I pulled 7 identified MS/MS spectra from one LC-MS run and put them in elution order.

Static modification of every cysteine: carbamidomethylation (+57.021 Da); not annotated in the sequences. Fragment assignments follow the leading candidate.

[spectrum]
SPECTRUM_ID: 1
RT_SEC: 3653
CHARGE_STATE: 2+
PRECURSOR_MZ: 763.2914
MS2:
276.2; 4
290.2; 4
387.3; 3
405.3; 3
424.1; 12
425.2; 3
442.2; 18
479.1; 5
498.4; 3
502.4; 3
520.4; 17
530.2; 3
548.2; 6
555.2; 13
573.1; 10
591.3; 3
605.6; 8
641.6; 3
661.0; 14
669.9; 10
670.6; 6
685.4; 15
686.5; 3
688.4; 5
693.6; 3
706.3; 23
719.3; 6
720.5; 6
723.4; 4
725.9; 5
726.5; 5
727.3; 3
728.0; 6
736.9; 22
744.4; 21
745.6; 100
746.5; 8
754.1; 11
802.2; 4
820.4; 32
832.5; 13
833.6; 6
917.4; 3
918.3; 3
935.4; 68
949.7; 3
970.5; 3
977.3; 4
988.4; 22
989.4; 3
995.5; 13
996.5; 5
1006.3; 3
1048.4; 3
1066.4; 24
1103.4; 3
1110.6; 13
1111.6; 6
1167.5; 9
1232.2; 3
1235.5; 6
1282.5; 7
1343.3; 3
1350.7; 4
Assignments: 935.4 = y(7), 820.4 = y(6), 1066.4 = y(8), 706.3 = y(5) or b(6), 988.4 = b(8)-H2O, 442.2 = b(4)-H2O, 520.4 = y(4), 754.1 = p-H2O 2+, 573.1 = b(5)-H2O, 1167.5 = y(9), 1282.5 = y(10), 276.2 = y(2), 802.2 = b(7)-H2O, 918.3 = y(7)-NH3, 591.3 = b(5), 387.3 = y(3)-H2O, 1048.4 = y(8)-H2O, 1103.4 = b(9)-H2O, 405.3 = y(3), 917.4 = y(7)-H2O, 1006.3 = b(8)
Rank 1: ENDTMDNWDEEK - firm
Precursor error: +0.5 ppm

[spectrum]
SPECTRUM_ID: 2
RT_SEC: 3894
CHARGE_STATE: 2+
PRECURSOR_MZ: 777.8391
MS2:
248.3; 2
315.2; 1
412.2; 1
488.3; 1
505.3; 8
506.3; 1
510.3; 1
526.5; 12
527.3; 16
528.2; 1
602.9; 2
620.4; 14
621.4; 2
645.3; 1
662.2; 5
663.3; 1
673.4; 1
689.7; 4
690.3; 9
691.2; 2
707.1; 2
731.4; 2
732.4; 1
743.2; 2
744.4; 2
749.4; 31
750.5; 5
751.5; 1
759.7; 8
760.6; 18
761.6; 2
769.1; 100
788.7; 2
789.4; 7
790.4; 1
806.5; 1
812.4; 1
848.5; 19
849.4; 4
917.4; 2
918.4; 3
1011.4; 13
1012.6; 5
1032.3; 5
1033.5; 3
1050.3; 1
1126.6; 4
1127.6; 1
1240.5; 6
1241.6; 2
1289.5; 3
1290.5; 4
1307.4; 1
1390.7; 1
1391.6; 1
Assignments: 769.1 = p-H2O 2+, 749.4 = y(6), 848.5 = y(7), 527.3 = b(4)-NH3, 620.4 = y(5), 1011.4 = y(8), 690.3 = b(5)-NH3, 505.3 = y(4), 789.4 = b(6)-NH3, 1240.5 = y(10), 750.5 = y(6) isotope, 1032.3 = b(8)-H2O, 1012.6 = y(8) isotope, 1126.6 = y(9), 1290.5 = b(10)-NH3, 849.4 = y(7) isotope, 1289.5 = b(10)-H2O, 918.4 = b(7)-NH3, 731.4 = y(6)-H2O, 1241.6 = y(10) isotope, 621.4 = y(5) isotope, 691.2 = b(5)-NH3 isotope, 528.2 = b(4)-NH3 isotope, 1127.6 = y(9) isotope, 790.4 = b(6)-NH3 isotope, 506.3 = y(4) isotope
Rank 1: QWNDYVEDQETK - firm
Precursor error: +0.1 ppm

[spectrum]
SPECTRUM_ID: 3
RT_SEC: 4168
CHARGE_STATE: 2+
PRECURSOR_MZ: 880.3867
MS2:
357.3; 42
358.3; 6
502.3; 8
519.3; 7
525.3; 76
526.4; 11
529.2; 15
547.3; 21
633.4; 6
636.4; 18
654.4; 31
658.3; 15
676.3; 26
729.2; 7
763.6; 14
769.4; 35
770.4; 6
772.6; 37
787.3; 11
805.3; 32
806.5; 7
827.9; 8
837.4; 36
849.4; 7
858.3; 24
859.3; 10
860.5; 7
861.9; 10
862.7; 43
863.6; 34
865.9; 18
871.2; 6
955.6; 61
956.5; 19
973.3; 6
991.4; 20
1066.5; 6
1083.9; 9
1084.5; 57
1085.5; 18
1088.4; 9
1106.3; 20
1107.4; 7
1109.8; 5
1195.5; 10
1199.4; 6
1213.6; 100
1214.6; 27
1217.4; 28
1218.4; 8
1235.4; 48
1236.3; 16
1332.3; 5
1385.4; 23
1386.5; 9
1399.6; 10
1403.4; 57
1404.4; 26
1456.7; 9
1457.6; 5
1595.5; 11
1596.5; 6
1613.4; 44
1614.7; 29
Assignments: 1213.6 = y(11), 525.3 = y(5), 955.6 = y(9), 1084.5 = y(10), 1403.4 = b(13), 1235.4 = b(11), 357.3 = y(3), 772.6 = y(14) 2+, 769.4 = y(7), 805.3 = b(7), 654.4 = y(6), 1217.4 = b(11)-H2O, 1214.6 = y(11) isotope, 1404.4 = b(13) isotope, 676.3 = b(6), 858.3 = b(8)-H2O, 547.3 = b(5), 1106.3 = b(10), 991.4 = b(9), 956.5 = y(9) isotope, 1085.5 = y(10) isotope, 636.4 = y(6)-H2O, 1236.3 = b(11) isotope, 529.2 = b(5)-H2O, 658.3 = b(6)-H2O, 763.6 = y(14)-H2O 2+, 787.3 = b(7)-H2O, 526.4 = y(5) isotope, 1195.5 = y(11)-H2O, 859.3 = b(8)-H2O isotope, 1399.6 = y(12), 1088.4 = b(10)-H2O, 1456.7 = y(13), 1218.4 = b(11)-H2O isotope, 519.3 = a(5), 1107.4 = b(10) isotope, 806.5 = b(7) isotope, 770.4 = y(7) isotope, 358.3 = y(3) isotope, 1066.5 = y(10)-H2O, 973.3 = b(9)-H2O, 871.2 = p-H2O 2+, 1457.6 = y(13) isotope
Rank 1: DTSGWEEADDEPAPIK - firm
Precursor error: +0.2 ppm

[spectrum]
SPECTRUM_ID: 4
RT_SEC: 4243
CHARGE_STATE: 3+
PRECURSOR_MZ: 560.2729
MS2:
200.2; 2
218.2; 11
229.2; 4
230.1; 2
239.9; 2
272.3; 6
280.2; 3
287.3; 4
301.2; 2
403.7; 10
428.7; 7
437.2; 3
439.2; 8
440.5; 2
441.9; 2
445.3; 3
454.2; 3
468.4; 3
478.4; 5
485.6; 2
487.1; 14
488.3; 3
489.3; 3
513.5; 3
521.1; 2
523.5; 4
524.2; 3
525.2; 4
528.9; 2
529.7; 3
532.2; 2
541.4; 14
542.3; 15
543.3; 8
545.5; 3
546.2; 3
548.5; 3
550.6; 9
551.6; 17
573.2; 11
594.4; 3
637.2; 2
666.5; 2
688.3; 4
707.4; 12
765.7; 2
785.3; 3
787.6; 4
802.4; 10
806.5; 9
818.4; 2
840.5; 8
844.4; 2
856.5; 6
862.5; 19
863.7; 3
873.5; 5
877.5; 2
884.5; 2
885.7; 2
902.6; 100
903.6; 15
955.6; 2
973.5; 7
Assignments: 487.1 = y(9) 2+, 707.4 = b(6), 573.2 = y(5), 802.4 = y(7), 403.7 = b(7) 2+, 806.5 = b(7), 272.3 = y(2)-H2O, 873.5 = y(8), 688.3 = y(6), 594.4 = b(5), 437.2 = y(8) 2+, 877.5 = b(8)
Rank 1: HDIDLLVANDPDADR - good
Precursor error: +0.6 ppm

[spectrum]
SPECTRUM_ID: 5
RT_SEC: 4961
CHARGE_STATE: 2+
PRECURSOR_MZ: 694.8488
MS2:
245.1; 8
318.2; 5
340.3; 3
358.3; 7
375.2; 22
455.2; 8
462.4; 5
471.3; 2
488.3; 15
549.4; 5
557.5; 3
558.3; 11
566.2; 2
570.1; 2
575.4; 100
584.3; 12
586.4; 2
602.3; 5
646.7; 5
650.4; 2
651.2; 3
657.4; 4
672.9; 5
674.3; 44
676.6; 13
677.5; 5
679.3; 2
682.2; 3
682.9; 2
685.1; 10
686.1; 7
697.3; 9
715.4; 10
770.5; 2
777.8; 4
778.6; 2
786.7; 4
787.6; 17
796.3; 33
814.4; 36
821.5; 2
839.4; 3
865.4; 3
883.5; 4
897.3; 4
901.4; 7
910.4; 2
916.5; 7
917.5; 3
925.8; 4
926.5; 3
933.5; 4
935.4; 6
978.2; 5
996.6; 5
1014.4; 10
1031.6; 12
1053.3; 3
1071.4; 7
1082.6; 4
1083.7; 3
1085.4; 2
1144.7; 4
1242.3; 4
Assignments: 575.4 = y(6), 674.3 = y(7), 814.4 = b(7), 796.3 = b(7)-H2O, 375.2 = y(4), 787.6 = y(8), 488.3 = y(5), 1031.6 = y(10), 584.3 = b(5)-H2O, 558.3 = y(6)-NH3, 1014.4 = b(9), 715.4 = b(6), 697.3 = b(6)-H2O, 245.1 = b(2), 455.2 = b(4)-H2O, 916.5 = y(9), 901.4 = b(8), 996.6 = b(9)-H2O, 602.3 = b(5), 318.2 = y(3), 883.5 = b(8)-H2O, 657.4 = y(7)-NH3, 1144.7 = y(11), 340.3 = b(3)-H2O, 917.5 = y(9) isotope, 471.3 = y(5)-NH3, 770.5 = y(8)-NH3
Rank 1: EDIDELVSLGGNK - firm
Precursor error: -0.0 ppm

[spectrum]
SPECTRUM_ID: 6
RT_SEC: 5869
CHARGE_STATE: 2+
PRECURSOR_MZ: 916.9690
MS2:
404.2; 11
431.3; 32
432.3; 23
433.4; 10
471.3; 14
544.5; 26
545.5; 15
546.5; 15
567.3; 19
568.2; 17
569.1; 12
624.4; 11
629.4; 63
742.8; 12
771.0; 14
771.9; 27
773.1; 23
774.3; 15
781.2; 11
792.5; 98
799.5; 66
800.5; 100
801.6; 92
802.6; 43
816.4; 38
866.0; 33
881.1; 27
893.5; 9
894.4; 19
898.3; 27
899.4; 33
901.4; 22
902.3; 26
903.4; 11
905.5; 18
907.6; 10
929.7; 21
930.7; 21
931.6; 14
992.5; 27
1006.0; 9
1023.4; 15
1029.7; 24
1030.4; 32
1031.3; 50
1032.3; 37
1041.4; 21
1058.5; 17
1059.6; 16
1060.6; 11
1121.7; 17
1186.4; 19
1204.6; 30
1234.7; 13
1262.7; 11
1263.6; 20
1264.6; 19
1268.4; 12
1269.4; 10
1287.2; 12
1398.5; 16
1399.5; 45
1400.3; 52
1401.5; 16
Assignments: 792.5 = y(6), 629.4 = y(5), 1204.6 = b(10), 992.5 = y(8), 905.5 = y(7), 1121.7 = y(9), 1234.7 = y(10)
Rank 1: QELEVLESIYPDELR - good
Precursor error: +1.7 ppm

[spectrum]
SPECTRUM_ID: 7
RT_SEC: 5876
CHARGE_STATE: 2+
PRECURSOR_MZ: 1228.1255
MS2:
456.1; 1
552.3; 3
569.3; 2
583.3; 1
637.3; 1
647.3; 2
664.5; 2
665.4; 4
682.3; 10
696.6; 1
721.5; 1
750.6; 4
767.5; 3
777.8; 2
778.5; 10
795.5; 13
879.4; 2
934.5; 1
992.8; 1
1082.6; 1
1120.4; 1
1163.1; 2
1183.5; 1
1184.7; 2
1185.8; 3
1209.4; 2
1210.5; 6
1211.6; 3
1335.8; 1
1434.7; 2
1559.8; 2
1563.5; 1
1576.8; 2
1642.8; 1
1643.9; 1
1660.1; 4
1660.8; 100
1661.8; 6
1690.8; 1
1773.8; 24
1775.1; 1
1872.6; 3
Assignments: 1660.8 = y(14), 1773.8 = y(15), 795.5 = b(7), 778.5 = b(7)-NH3, 682.3 = b(6), 1661.8 = y(14) isotope, 665.4 = b(6)-NH3, 750.6 = y(6), 767.5 = a(7), 879.4 = y(7), 1434.7 = y(12), 1335.8 = b(12)
Rank 1: LINELVIPENVTQLEEDETEK - good
Precursor error: -0.5 ppm

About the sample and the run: The analysed material came from Saccharomyces cerevisiae. Cleaved with trypsin. The experiment used LTQ Orbitrap as its mass spectrometer. The fragment scans are low resolution (about ±0.5 m/z).